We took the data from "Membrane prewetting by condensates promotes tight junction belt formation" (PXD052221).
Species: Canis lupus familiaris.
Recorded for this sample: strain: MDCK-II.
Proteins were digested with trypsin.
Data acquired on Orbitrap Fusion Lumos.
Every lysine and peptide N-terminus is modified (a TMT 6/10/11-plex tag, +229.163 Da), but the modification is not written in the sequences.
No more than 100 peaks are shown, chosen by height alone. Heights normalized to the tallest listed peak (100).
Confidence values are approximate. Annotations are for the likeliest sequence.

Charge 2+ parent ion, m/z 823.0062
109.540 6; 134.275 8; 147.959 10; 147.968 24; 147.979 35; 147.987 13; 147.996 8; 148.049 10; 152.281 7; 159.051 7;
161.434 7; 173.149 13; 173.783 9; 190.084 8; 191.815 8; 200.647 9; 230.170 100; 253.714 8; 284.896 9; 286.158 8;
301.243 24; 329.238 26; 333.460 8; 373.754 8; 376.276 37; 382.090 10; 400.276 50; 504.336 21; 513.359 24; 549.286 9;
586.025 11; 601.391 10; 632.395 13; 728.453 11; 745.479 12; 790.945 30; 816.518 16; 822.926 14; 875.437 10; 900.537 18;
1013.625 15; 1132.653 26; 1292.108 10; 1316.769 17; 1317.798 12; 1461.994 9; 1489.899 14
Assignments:
cleaved tag	230.170
a_1	301.243
b_1	329.238
y_1	376.276
b_2	400.276
y_2	504.336
b_3	513.359
y_3	632.395
b_5	728.453
y_4	745.479
y_5	816.518
b_7	900.537
b_8	1013.625
y_8	1132.653
y_10	1316.769
Ranked matches:
1) VAISQTALQQK (confidence 0.99)
Calculated monoisotopic mass: 1643.9976 Da
Precursor error: +0.1 ppm
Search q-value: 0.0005
From protein: WW and C2 domain containing 2 (WWC2, A0A8C0Q7M0)
Neutral mass: 1643.998 Da
Residues the ladder does not order: S4-Q5